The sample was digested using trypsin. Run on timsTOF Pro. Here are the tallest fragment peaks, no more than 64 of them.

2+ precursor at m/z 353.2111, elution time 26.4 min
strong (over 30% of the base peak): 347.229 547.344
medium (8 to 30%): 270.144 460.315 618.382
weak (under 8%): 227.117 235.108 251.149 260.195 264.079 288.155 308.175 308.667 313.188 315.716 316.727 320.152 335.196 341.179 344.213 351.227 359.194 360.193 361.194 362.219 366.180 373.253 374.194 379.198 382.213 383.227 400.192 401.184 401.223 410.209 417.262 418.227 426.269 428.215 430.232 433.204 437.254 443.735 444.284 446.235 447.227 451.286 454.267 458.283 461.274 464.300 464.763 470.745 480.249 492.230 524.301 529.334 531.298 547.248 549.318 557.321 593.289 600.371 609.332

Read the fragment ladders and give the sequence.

Neutral mass 704.408 Da (precursor m/z 353.2111, 2+).

The y ladder begins at 19.018 (water plus a proton) and is read from the C-terminus:
y2 260.195: +241.177 = a gap that could be K + L/I
y3 347.229: +87.034 = S
y4 460.315: +113.086 = L/I
y5 547.344: +87.029 = S
y6 618.382: +71.038 = A
Whole peptide (MH+) minus the last y ion: 87.03 = S

These steps get as far as SASLS[gap 241.177], leaving the gaps open. Leu and Ile weigh the same, so both are written L.

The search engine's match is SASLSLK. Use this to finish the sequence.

- LK: calculated 241.179, observed 241.177
The peptide's calculated mass is 704.407 Da.

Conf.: 99%
Peak assignments:
260.195,y2
270.144,internal SLS-H2O
288.155,internal SLS
341.179,b4-H2O
347.229,y3
359.194,b4
428.215,b5-H2O
460.315,y4
529.334,y5-H2O
547.344,y5
600.371,y6-H2O
618.382,y6